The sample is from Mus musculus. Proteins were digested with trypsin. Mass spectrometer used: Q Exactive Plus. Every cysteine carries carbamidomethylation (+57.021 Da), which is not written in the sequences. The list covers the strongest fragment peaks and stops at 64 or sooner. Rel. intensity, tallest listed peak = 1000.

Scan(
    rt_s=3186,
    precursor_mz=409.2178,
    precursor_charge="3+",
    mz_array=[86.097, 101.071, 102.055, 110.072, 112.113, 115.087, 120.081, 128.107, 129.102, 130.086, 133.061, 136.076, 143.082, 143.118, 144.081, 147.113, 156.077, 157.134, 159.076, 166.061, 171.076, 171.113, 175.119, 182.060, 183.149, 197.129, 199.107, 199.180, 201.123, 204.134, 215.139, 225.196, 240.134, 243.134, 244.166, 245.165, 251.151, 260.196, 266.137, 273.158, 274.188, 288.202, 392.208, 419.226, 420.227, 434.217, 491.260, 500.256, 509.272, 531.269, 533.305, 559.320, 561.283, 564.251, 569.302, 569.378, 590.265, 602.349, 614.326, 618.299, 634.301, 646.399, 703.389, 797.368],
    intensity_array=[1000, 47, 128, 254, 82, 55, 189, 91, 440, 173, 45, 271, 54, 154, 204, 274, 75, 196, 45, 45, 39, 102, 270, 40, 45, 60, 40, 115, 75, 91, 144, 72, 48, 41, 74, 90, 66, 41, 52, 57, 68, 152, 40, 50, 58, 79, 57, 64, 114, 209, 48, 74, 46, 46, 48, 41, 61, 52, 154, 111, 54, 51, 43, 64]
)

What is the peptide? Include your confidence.
1) TPPAAAVSPMQR | almost certain

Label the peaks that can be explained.
101.071 immonium Q, 171.113 a2, 175.119 y1, 199.107 b2, 266.137 y4++, 420.227 b5-H2O, 434.217 y3, 491.260 b6-H2O, 509.272 b6, 531.269 y4, 618.299 y5

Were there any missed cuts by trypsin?
There are none.

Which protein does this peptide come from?
Cytospin-A (Specc1l, Q2KN98), residues 875 to 886.

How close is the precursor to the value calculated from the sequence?
The computed m/z is 409.2168; the error is therefore +2.5 ppm.